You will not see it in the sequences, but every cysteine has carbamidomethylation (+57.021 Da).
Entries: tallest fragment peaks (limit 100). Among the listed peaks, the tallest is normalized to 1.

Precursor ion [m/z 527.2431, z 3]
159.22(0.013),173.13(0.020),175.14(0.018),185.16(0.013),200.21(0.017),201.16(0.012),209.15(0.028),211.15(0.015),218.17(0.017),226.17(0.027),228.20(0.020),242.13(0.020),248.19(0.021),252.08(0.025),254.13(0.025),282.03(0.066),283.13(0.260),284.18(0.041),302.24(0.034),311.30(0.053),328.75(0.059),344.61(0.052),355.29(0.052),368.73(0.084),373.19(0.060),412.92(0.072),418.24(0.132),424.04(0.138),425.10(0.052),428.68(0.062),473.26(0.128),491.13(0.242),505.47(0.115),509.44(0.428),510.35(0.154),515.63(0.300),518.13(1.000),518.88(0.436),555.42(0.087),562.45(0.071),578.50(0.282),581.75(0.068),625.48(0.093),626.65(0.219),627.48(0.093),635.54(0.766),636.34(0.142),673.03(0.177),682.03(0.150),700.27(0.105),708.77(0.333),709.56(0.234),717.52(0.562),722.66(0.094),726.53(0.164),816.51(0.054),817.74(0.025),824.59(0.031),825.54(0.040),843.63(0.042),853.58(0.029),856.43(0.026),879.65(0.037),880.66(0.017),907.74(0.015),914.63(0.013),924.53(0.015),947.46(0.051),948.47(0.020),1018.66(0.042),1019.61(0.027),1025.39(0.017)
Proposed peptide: YFNHAMCTHSLAK
Chance of being right: 99%
Lower-ranked matches: none in contention
Mods: only the fixed ones | Error: +0.2 ppm | Observed mass: 1578.707 Da | Stretches of unproven order: none
Interpreted peaks: y4 418.24, y5 555.42, y6++ 328.75, y7 816.51, y8 947.46, y9 1018.66, y9++ 509.44, y10++ 578.50, y11++ 635.54, y11+++ 424.04, y12++ 708.77, b2 311.30, b8 1025.39, b9++ 581.75, b10++ 625.48, b11++ 682.03, b12++ 717.52, b11-H2O++ 673.03, a2 283.13, y12-NH3++ or y12-H2O++ 700.27, y8 13C 948.47, y9 13C 1019.61

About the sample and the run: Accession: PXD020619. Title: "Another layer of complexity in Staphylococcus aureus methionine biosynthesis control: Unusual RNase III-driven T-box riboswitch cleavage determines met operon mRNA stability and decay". Organism of origin: Staphylococcus aureus subsp. aureus str. Newman. Experimental condition: strain: Newman; material: cells; medium: chemically defined medium without methionine; treatment: methionine addition after methionine deprivation; dose: 10 mM methionine. Digestion of the proteins employed trypsin. Fragments were measured at unit resolution, so match them within 0.5 m/z.